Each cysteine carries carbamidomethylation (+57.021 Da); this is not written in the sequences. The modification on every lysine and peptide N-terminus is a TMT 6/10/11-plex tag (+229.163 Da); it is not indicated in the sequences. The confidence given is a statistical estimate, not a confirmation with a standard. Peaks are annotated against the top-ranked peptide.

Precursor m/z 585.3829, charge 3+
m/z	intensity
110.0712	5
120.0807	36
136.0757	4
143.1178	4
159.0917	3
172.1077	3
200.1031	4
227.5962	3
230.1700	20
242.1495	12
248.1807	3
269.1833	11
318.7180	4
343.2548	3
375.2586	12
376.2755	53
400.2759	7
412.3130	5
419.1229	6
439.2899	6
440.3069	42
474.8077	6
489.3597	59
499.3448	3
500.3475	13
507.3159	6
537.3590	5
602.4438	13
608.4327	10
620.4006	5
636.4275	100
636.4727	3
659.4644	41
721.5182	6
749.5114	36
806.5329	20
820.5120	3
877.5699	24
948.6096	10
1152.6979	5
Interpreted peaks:
  376.2755 y1
  489.3597 y2
  602.4438 y3
  659.4644 y4
  806.5329 y5
  439.2899 y6²⁺
  440.3069 b2
  537.3590 b3
  636.4275 b4
  749.5114 b5
  877.5699 b6
  948.6096 b7
  1152.6979 b9
  412.3130 a2
  608.4327 a4
  721.5182 a5
  172.1077 int(QA-CO)
  200.1031 int(QA)
  242.1495 int(IQ)
  120.0807 Imm-F
  230.1700 tag ion
Proposed peptide: PIPVIQAFGILK, probability 0.99
Molecular formula: C80[13C]8H146N16[15N]2O18; Matched intensity: 83%; Bond coverage: 10 of 11; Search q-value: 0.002; Source protein: Fumarate hydratase, mitochondrial (Fh, P97807); Position in protein: 86-97; Protein's organism: Mus musculus; Observed mass: 1753.127 Da; Peptide ends: one end was not made by the enzyme; Order taken from the database: P1-I2

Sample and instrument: This sample is of Mus musculus origin. Experimental condition: strain: C57BL/6N; sex: male and female mixed in TMT set. enzyme=trypsin. Instrument: Orbitrap Exploris 240; fragmentation: HCD.